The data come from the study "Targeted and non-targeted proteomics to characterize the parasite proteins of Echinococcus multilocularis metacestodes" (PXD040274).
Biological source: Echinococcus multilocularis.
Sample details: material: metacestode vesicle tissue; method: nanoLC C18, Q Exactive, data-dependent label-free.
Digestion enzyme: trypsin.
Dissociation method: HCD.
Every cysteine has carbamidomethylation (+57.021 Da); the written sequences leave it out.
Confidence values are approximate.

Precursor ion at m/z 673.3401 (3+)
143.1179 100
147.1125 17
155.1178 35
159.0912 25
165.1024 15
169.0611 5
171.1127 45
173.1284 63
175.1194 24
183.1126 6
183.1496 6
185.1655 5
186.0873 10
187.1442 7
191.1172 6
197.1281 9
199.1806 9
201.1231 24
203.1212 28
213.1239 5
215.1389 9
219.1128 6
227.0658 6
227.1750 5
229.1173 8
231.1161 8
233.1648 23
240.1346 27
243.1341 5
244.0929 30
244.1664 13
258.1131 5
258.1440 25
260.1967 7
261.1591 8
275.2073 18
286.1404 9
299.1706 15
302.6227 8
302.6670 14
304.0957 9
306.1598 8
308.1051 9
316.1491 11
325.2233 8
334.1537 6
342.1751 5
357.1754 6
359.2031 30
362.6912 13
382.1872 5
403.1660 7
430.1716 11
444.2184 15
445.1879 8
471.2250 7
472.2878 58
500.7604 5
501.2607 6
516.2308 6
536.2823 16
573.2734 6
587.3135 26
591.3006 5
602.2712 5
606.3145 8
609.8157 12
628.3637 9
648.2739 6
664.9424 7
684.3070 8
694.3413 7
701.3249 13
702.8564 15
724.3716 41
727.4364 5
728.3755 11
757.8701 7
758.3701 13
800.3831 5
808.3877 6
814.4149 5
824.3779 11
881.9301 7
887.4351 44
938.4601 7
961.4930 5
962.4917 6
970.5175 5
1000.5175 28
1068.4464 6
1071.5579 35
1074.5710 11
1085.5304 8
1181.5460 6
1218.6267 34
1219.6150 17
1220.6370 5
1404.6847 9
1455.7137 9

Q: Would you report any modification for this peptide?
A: The answer is no.

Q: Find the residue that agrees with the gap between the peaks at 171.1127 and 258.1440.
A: Gap of 87.0313 observed, consistent with residue mass 87.0320 for serine (S).

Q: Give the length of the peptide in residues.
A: Its length is 17 residues.

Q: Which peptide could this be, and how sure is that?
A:
1. GLSLDQWFALYHDLPSR (confidence 0.99)

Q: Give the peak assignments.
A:
175.1194,y1 +R
359.2031,y3 +PS
472.2878,y4 +L
587.3135,y5 +D
724.3716,y6 +H
362.6912,y6++
887.4351,y7 +Y
444.2184,y7++
1000.5175,y8 +L
500.7604,y8++
1071.5579,y9 +A
536.2823,y9++
1218.6267,y10 +F
609.8157,y10++
702.8564,y11++ +W
171.1127,b2 +GL
258.1440,b3 +S
800.3831,b7
342.1751,y3-NH3
694.3413,y11-NH3++
757.8701,y12-H2O++
758.3701,y12-NH3++
240.1346,b3-H2O
143.1179,a2
173.1284,internal LS-CO
183.1126,internal LS-H2O
191.1172,internal FA-CO
201.1231,internal LS
219.1128,internal FA
229.1173,internal LD
244.0929,internal DQ
306.1598,internal WF-CO
316.1491,internal SLD
334.1537,internal WF
357.1754,internal LDQ
430.1716,internal DQW
159.0912,Imm-W
501.2607,y8++ isotope

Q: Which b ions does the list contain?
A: b2, b3 and b7.

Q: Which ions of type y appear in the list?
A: y1, y3, y4, y5, y6, y7, y8, y9, y10 and y11.

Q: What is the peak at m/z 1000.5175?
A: m/z 1000.5175 corresponds to y8, i.e. the last 8 residues (LYHDLPSR), charge 1+.